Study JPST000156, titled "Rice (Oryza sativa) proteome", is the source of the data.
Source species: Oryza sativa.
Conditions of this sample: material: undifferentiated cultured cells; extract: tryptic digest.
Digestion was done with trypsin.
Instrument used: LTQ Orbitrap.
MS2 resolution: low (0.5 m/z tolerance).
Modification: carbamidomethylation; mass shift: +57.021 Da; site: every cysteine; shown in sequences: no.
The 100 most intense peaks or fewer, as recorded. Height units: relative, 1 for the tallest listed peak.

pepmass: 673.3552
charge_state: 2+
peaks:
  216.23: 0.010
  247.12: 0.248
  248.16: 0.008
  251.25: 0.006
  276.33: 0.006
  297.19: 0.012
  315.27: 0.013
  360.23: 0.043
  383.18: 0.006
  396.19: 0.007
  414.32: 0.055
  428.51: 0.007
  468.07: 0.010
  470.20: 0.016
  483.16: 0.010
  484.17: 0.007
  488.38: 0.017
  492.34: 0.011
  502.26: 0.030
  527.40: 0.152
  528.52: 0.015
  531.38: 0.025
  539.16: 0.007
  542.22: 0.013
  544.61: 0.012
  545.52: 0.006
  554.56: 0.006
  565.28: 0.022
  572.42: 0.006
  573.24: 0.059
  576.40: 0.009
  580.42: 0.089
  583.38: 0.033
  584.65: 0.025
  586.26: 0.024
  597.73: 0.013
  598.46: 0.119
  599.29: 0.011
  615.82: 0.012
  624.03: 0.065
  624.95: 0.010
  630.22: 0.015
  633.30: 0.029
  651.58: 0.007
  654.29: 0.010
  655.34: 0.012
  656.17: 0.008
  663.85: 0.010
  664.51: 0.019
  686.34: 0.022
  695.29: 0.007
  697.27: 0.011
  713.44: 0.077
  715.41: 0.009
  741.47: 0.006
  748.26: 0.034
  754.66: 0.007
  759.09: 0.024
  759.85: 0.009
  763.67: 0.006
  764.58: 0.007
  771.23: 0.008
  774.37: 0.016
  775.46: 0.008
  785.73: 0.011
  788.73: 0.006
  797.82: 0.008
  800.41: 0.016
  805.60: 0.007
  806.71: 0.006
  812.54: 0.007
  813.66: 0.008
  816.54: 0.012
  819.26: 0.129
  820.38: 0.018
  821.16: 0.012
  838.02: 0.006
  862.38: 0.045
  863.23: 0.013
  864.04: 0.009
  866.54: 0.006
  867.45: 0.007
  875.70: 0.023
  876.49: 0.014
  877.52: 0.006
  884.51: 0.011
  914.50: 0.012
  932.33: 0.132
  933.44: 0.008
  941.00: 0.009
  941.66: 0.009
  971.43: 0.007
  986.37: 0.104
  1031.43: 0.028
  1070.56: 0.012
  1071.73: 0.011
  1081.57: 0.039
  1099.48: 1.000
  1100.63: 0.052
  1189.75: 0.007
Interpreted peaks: 247.12 -> y2 +PM, 360.23 -> y3 +L, 633.30 -> y6 +SGE, 748.26 -> y7 +D, 819.26 -> y8 +A, 932.33 -> y9 +I, 1031.43 -> y10 +V, 414.32 -> b4, 527.40 -> b5 +I, 598.46 -> b6 +A, 713.44 -> b7 +D, 986.37 -> b10 +SGE, 1099.48 -> b11 +L, 580.42 -> b6-H2O, 1081.57 -> b11-H2O, 528.52 -> b5 iso1, 599.29 -> b6 iso1, 820.38 -> y8 iso1, 933.44 -> y9 iso1, 1100.63 -> b11 iso1
Best candidate: SKVVIADSGELPM
Conf.: very high
Next best: none close
PTMs: none
Molecular formula: C58H100N14O20S
Calculated monoisotopic mass: 1344.6959 Da
Intensity explained: 69%
Bond coverage: 7 of 12
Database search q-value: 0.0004
Stretches of unproven order: S1-V3, S8-E10, P12-M13